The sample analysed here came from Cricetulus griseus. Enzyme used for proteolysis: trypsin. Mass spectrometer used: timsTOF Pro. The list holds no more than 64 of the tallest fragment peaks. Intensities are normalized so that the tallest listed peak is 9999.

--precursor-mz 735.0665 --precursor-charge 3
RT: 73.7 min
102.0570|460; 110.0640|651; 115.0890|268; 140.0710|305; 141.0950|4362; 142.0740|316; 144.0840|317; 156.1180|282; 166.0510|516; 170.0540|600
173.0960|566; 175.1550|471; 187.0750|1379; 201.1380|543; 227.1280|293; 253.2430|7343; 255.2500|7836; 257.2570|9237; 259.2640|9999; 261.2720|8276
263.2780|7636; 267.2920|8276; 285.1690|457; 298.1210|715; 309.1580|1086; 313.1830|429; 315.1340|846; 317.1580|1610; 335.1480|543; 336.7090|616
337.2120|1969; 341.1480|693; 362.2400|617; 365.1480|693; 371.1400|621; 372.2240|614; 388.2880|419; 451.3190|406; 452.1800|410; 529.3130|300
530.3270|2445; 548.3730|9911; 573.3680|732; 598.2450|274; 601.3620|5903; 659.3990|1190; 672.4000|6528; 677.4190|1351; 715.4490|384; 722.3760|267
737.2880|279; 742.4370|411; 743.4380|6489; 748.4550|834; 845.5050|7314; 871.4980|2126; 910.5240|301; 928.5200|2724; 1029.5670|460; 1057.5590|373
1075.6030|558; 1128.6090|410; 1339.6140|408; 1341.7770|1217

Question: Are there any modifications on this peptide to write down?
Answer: Yes. What should be reported: a TMTpro tag on the N-terminus and a TMTpro tag on K17.

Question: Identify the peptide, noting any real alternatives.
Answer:
1) (tmtpro)-GPAAAAQGEATEPAEPK(tmtpro) (0.99)

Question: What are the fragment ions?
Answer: y(1) = 451.3190, y(2) = 548.3730, y(3) = 677.4190, y(4) = 748.4550, y(5) = 845.5050, y(7) = 1075.6030, b(1) = 362.2400, b(3) = 530.3270, b(4) = 601.3620, b(5) = 672.4000, b(6) = 743.4380, b(7) = 871.4980, b(8) = 928.5200, b(9) = 1057.5590, b(10) = 1128.6090, y(3)-H2O = 659.3990, y(11)-NH3^2 = 722.3760, b(8)-H2O = 910.5240, a(4) = 573.3680, a(6) = 715.4490, a(9) = 1029.5670